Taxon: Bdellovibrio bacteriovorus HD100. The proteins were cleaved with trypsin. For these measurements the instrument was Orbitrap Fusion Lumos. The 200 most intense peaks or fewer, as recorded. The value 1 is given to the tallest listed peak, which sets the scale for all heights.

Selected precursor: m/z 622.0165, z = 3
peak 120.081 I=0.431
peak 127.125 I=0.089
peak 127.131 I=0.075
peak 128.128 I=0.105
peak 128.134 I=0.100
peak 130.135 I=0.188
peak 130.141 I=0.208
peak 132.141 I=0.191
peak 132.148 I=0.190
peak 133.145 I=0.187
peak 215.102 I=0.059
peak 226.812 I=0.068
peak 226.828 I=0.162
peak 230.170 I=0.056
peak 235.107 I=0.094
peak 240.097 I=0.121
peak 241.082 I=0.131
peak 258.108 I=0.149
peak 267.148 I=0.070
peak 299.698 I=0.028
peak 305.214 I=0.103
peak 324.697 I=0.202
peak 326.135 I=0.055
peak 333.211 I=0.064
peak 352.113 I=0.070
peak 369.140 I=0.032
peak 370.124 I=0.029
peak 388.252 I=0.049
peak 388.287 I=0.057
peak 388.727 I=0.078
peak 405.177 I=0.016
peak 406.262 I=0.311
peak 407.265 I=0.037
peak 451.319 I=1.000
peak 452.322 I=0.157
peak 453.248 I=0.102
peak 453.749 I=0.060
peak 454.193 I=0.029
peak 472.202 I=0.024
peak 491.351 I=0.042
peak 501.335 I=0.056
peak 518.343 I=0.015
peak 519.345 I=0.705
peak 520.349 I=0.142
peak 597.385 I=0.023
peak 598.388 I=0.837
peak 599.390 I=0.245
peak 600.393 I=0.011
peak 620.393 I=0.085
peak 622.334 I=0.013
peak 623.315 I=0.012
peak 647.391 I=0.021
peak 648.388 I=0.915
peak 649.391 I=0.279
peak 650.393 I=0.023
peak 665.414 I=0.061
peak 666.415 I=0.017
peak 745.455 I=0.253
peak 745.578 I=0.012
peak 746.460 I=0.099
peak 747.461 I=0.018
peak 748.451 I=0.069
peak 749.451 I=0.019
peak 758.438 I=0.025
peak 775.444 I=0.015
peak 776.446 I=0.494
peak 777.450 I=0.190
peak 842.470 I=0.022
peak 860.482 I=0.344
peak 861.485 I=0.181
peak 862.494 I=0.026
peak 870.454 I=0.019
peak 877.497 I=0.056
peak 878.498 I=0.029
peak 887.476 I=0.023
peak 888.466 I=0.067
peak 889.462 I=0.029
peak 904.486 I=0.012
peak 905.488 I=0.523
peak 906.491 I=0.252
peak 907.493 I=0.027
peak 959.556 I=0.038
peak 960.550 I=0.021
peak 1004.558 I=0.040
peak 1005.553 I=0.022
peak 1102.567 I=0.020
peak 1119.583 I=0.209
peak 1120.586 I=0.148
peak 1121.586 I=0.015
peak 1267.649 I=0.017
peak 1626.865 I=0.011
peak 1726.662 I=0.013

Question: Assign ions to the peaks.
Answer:
imm(F): 120.081
reporter ion: 127.125
reporter ion: 127.131
reporter ion: 128.128
reporter ion: 128.134
reporter ion: 130.135
reporter ion: 130.141
reporter ion: 132.141
reporter ion: 132.148
reporter ion: 133.145
VD internal: 215.102
EQ-H2O internal: 240.097
EQ internal: 258.108
y(2)++: 299.698
tag ion: 305.214
b(1): 406.262
b(1) M+1: 407.265
y(1): 451.319
y(1) M+1: 452.322
QEVD internal: 472.202
a(2): 491.351
b(2)-H2O: 501.335
b(2): 519.345
b(2) M+1: 520.349
y(2): 598.388
y(2) M+1: 599.390
y(2) M+2: 600.393
a(3): 620.393
b(3): 648.388
b(3) M+1: 649.391
b(3) M+2: 650.393
y(3): 745.455
y(3) M+1: 746.460
y(3) M+2: 747.461
a(4): 748.451
a(4) M+1: 749.451
b(4)-H2O: 758.438
b(4): 776.446
b(4) M+1: 777.450
y(4)-H2O: 842.470
y(4): 860.482
y(4) M+1: 861.485
y(4) M+2: 862.494
a(5): 877.497
a(5) M+1: 878.498
b(5)-H2O: 887.476
b(5)-NH3: 888.466
b(5)-NH3 M+1: 889.462
b(5): 905.488
b(5) M+1: 906.491
b(5) M+2: 907.493
y(5): 959.556
b(6): 1004.558
b(6) M+1: 1005.553
b(7)-NH3: 1102.567
b(7): 1119.583
b(7) M+1: 1120.586
b(7) M+2: 1121.586

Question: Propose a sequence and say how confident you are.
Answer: (+304.21)-TLEQEVDFFK(+304.21) [0.99]

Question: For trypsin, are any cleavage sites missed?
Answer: The peptide contains none.

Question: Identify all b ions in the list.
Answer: b1, b2, b3, b4, b5, b6 and b7.